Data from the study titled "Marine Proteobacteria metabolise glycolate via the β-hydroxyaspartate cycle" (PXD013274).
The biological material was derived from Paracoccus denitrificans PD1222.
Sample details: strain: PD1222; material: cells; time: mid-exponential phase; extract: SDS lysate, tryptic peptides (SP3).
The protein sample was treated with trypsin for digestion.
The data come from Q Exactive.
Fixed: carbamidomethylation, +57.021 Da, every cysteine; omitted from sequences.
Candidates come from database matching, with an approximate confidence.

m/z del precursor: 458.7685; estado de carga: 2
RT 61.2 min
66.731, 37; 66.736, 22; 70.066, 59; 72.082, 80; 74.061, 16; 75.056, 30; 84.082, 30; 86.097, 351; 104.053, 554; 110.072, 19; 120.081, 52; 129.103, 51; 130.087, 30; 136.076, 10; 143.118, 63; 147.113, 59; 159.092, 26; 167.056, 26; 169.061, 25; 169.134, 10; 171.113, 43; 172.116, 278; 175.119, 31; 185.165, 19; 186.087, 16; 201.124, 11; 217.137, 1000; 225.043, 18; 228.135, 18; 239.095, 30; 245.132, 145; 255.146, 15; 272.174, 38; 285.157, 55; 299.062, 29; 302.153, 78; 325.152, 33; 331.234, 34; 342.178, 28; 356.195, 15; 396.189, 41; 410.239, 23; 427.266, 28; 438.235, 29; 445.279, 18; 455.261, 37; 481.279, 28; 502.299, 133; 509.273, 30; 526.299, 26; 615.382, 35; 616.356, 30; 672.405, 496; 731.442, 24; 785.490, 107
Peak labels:
ion	m/z
a2	217.14
immonium M	104.05
y7	672.41
immonium L/I	86.10
b2	245.13
y5	502.30
y8	785.49
b3	302.15
LG-CO internal	143.12
y1	147.11
IGN internal	285.16
y1-H2O	129.10
LG internal	171.11
y6	615.38
y3	331.23
immonium K-NH3	84.08
y1-NH3	130.09
y4-H2O	427.27
GIGN internal	342.18
NL internal	228.14
y4	445.28
GNLA internal	356.20
y2-NH3	201.12
Possible sequences:
  MLGIGNLAK: 50%
  MLGLGNLAK: 50%
Leucine and isoleucine cannot be told apart here.
Neutral mass: 915.522 Da